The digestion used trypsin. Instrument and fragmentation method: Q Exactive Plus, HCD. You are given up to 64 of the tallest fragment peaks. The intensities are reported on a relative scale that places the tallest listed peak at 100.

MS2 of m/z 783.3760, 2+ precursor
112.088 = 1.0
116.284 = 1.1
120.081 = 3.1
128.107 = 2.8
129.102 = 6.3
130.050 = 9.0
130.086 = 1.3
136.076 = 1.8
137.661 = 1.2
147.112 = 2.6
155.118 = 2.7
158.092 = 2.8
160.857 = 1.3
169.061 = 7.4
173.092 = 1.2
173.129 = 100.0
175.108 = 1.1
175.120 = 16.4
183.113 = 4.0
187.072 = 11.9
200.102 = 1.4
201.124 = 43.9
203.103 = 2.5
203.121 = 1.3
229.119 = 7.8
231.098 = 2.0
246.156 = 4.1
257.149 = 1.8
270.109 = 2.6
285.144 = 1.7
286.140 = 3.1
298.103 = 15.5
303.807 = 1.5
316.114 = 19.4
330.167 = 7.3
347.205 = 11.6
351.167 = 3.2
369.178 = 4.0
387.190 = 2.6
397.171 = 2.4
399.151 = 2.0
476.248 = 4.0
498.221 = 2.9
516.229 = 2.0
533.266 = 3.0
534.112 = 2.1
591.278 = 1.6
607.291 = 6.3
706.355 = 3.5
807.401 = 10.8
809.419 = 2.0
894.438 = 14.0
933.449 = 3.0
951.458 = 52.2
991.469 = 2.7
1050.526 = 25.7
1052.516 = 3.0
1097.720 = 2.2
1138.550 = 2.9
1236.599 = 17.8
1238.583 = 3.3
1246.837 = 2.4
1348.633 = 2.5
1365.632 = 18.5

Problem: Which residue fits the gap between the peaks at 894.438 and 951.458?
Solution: They sit 57.020 apart, and that matches glycine (G) (residue mass 57.021).

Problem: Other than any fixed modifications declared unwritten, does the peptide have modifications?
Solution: The answer is no.

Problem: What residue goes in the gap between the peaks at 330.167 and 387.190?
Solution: Spacing 57.023 -> glycine (G), residue mass 57.021.

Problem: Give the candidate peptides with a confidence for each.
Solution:
1. TVEGEVGSTVMETAR: confident, 99%

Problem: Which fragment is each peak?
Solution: 112.088 imm R-NH3; 158.092 y1-NH3; 169.061 int EG-H2O; 173.092 int TA; 173.129 a2; 175.120 y1; 183.113 b2-H2O; 187.072 int EG; 201.124 b2; 203.103 int ET-CO; 229.119 int VE; 231.098 int ET; 246.156 y2; 286.140 int VEG; 298.103 int EGE-H2O; 316.114 int EGE; 330.167 b3; 347.205 y3; 369.178 b4-H2O; 387.190 b4; 476.248 y4; 498.221 b5-H2O; 516.229 b5; 607.291 y5; 706.355 y6; 807.401 y7; 894.438 y8; 933.449 y9-H2O; 951.458 y9; 1050.526 y10; 1236.599 y12; 1365.632 y13

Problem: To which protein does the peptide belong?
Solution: (2Fe-2S) ferredoxin (fdx, A0A9W6GRA1, Methylocystis echinoides), residues 38 to 52.

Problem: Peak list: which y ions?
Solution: y1, y2, y3, y4, y5, y6, y7, y8, y9, y10, y12 and y13.

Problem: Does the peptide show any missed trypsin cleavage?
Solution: No site was missed.